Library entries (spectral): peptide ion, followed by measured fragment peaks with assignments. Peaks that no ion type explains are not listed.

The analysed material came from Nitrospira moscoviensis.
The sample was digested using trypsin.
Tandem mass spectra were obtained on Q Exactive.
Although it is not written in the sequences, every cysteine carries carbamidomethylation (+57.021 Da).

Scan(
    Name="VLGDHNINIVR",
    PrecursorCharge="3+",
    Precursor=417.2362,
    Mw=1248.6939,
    ms2=[
    (110.07,1.000,"imm. H"),
    (185.16,0.909,"a2"),
    (728.44,0.878,"y6"),
    (501.31,0.563,"y4"),
    (175.12,0.557,"y1"),
    (614.39,0.508,"y5"),
    (433.25,0.472,"y7(2+)"),
    (519.28,0.337,"y9(2+)"),
    (575.82,0.252,"y10(2+)"),
    (310.11,0.243,"int GDH"),
    (510.77,0.178,"y9-17(2+)"),
    (252.11,0.175,"int HN"),
    (510.27,0.168,"y9-18(2+)"),
    (274.19,0.167,"y2"),
    (424.15,0.155,"int GDHN"),
    (424.74,0.146,"y7-17(2+)"),
    (213.16,0.144,"b2"),
    (711.41,0.133,"y6-17"),
    (253.09,0.130,"int DH"),
    (228.13,0.125,"int NI"),
    (387.27,0.121,"y3"),
    (257.16,0.095,"y2-17"),
    (490.76,0.088,"y8(2+)"),
    (484.28,0.073,"y4-17"),
    (158.09,0.072,"y1-17"),
    (567.30,0.068,"y10-17(2+)"),
    (225.10,0.062,"int DH-28"),
    (112.09,0.059,"imm. R-17"),
    (342.18,0.053,"int NIN"),
    (423.20,0.048,"int LGDH"),
    (200.14,0.045,"int NI-28"),
    (481.76,0.042,"y8-18(2+)"),
    (341.21,0.038,"int INI")
]
)
Confidence in the match: confident, 99%

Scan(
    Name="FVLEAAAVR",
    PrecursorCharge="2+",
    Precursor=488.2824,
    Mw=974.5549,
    ms2=[
    (86.10,1.000,"imm. L/I"),
    (120.08,0.778,"imm. F"),
    (219.15,0.271,"a2"),
    (72.08,0.267,"imm. V"),
    (729.42,0.177,"y7"),
    (175.12,0.158,"y1"),
    (616.34,0.119,"y6"),
    (247.14,0.098,"b2"),
    (215.14,0.060,"int LE-28"),
    (84.04,0.051,"imm. E-18"),
    (102.06,0.046,"imm. E"),
    (416.26,0.036,"y4"),
    (112.09,0.034,"imm. R-17"),
    (243.13,0.030,"int LE"),
    (257.16,0.025,"y2-17"),
    (158.09,0.024,"y1-17")
]
)
Confidence in the match: confident, 99%

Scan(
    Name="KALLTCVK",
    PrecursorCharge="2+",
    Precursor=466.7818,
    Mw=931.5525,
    ms2=[
    (84.08,1.000,"imm. K-17"),
    (129.10,0.676,"y1-18"),
    (72.08,0.270,"imm. V"),
    (147.11,0.137,"y1"),
    (86.10,0.124,"imm. L/I"),
    (130.09,0.119,"y1-17"),
    (507.25,0.077,"y4"),
    (183.11,0.071,"b2-17"),
    (620.34,0.070,"y5"),
    (101.11,0.065,"a1"),
    (246.18,0.062,"y2"),
    (375.17,0.054,"int LTC")
]
)
Confidence in the match: confident, 99%

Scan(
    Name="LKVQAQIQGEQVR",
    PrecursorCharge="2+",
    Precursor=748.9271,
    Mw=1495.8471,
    ms2=[
    (1255.65,1.000,"y11"),
    (1156.58,0.987,"y10"),
    (242.19,0.987,"b2"),
    (1028.53,0.945,"y9"),
    (957.50,0.757,"y8"),
    (829.44,0.731,"y7"),
    (716.36,0.679,"y6"),
    (175.12,0.630,"y1"),
    (588.30,0.548,"y5"),
    (341.25,0.383,"b3"),
    (692.38,0.364,"y12(2+)"),
    (1139.56,0.362,"y10-17"),
    (323.25,0.265,"b3-18")
]
)
Confidence in the match: confident, 99%